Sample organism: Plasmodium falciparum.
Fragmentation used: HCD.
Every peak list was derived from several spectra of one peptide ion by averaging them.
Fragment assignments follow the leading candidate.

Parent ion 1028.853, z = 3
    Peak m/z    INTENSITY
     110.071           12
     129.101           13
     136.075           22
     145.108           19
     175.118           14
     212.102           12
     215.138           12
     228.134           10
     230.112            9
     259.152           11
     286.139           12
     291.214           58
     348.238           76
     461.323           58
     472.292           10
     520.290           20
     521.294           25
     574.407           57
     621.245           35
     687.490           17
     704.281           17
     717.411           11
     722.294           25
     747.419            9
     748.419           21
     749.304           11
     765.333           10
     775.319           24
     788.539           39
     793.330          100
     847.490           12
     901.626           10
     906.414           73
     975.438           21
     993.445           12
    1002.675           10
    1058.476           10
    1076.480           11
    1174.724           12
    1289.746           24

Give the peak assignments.
291.214 is y1+ +K[iTRAQ4plex] | 348.238 is y2+ +G | 461.323 is y3+ +L | 574.407 is y4+ +I | 687.490 is y5+ +I | 788.539 is y6+ +T | 901.626 is y7+ +I | 1002.675 is y8+ +T | 1174.724 is y10+ +GD | 1289.746 is y11+ +D | 259.152 is b1+ +[iTRAQ4plex]-N | 621.245 is b4+ +SC[Carbamidomethyl]D | 722.294 is b5+ +T | 793.330 is b6+ +A | 906.414 is b7+ +I | 993.445 is b8+ +S | 704.281 is b5-H2O+ | 775.319 is b6-H2O+ | 975.438 is b8-H2O+ | 1076.480 is b9-H2O+ | 765.333 is a6+ | 212.102 is QT-H2O internal | 215.138 is TI internal | 230.112 is QT internal | 286.139 is IDG internal | 145.108 is whole tag

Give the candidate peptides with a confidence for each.
#1 [iTRAQ4plex]-NSC[Carbamidomethyl]DTAISTMNNQTIDGDTITIILGK[iTRAQ4plex] | 99%

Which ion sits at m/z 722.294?
At m/z 722.294: b5+, corresponding to the first 5 residues (NSCDT), charge 1+.

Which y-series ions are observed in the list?
y1, y2, y3, y4, y5, y6, y7, y8, y10 and y11.

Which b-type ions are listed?
b1, b4, b5, b6, b7 and b8.